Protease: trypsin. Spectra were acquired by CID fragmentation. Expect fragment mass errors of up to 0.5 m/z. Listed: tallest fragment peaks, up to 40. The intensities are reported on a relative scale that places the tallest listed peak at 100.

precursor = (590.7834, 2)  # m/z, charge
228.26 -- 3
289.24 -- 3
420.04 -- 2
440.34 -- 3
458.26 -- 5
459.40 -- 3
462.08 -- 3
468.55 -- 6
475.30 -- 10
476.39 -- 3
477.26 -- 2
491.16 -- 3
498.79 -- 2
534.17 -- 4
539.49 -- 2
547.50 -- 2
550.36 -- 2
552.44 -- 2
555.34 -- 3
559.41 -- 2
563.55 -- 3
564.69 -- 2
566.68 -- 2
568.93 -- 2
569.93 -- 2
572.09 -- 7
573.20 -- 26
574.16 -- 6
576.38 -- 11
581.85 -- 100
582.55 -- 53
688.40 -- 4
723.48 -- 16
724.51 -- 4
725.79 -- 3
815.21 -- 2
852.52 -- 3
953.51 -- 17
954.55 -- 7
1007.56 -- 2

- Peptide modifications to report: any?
  Nope.

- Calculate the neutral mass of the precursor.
  M = (m/z − 1.00728) × 2 = 1179.552 Da.

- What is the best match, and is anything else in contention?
  1. LNTEFTGENR | 99%

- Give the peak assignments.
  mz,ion
228.26,b2
289.24,y2
440.34,b4-H2O
475.30,y4
476.39,y4 M+1
559.41,y5-NH3
576.38,y5
581.85,precursor-H2O^2
688.40,b6-H2O
723.48,y6
724.51,y6 M+1
852.52,y7
953.51,y8
954.55,y8 M+1

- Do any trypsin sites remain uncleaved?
  Missed sites: 0.

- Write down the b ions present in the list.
  b2.

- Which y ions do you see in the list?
  y2, y4, y5, y6, y7 and y8.